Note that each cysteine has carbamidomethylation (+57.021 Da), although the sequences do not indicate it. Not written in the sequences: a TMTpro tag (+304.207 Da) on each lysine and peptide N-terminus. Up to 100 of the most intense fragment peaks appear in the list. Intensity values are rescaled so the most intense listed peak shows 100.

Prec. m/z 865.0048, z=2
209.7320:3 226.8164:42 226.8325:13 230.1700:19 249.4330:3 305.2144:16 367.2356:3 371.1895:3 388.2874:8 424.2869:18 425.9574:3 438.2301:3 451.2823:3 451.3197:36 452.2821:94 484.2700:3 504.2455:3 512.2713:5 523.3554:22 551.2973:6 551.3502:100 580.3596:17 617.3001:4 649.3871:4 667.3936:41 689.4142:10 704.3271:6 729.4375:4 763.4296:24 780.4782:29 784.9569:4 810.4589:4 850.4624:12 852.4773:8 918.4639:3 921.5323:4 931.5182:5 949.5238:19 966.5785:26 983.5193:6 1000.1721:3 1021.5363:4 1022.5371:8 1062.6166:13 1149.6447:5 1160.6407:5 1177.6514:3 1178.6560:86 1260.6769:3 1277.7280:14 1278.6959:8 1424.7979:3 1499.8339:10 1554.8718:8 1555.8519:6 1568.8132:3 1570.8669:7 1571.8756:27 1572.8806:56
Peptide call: FVPDSVLSEK - firm, 99%
Modifications: only the fixed ones; Chemical formula: C67[13C]14H131N13[15N]4O23; Theoretical neutral mass: 1727.9955 Da; Error: -0.3 ppm; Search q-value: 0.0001; Source protein: FAD dependent oxidoreductase domain-containing protein (Bd3778, Q6MGY8); Location: 59-68; Protein's organism: Bdellovibrio bacteriovorus; Residues whose order the peaks leave open: P3-D4
Interpreted peaks: 551.3502 (b2); 452.2821 (b1); 1178.6560 (y8); 667.3936 (y3); 451.3197 (y1); 780.4782 (y4); 966.5785 (y6); 763.4296 (b4); 523.3554 (a2); 949.5238 (b6); 424.2869 (a1); 580.3596 (y2); 305.2144 (tag ion); 1277.7280 (y9); 1062.6166 (b7); 850.4624 (b5); 1278.6959 (b9); 1160.6407 (y8-H2O); 931.5182 (b6-H2O); 512.2713 (internal PDSVL); 1149.6447 (b8); 921.5323 (a6); 649.3871 (y3-H2O); 1260.6769 (b9-H2O)

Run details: Sample origin: Bdellovibrio bacteriovorus HD100. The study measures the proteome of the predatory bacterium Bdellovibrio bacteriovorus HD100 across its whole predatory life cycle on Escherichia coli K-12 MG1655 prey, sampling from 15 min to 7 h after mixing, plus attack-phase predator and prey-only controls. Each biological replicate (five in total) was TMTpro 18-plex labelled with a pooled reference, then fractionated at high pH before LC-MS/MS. Conditions of this sample: strain: HD100 and K-12 MG1655; material: cell pellet; genotype: wild type; medium: Ca/HEPES buffer. The sample was digested using trypsin. Source instrument: Orbitrap Fusion Lumos.